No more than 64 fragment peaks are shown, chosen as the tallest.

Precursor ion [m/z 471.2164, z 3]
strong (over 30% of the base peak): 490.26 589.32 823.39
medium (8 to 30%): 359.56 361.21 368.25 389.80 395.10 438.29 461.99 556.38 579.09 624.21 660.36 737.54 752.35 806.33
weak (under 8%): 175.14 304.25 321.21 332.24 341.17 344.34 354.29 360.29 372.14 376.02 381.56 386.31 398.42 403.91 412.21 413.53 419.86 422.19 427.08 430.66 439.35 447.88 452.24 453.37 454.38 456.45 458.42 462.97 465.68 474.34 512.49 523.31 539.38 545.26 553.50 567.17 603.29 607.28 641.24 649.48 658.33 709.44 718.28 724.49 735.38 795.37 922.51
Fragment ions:
y(1)	175.14
y(2)	304.25
y(3)	361.21
y(7)++	395.10
b(7)++	412.21
b(3)	438.29
b(8)++	461.99
y(4)	490.26
y(10)++	556.38
b(4)	567.17
y(5)	589.32
b(5)-NH3	607.28
b(5)	624.21
y(11)++	649.48
y(6)	660.36
b(6)	752.35
b(7)-NH3	806.33
b(7)	823.39
b(8)	922.51
Possible identities: {"NWHEGQAVEGER": "confident, 99%"}
Chemical formula: C59H86N20O21
Explained intensity: 61%
Bonds covered: 11 of 11
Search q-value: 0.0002
Neutral mass: 1410.627 Da
Residues the ladder does not order: none

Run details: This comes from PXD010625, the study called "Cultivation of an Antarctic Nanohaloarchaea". Protein digestion was performed with trypsin. The measurements were made on Orbitrap Fusion Lumos. The fragment scans are low resolution (about ±0.5 m/z).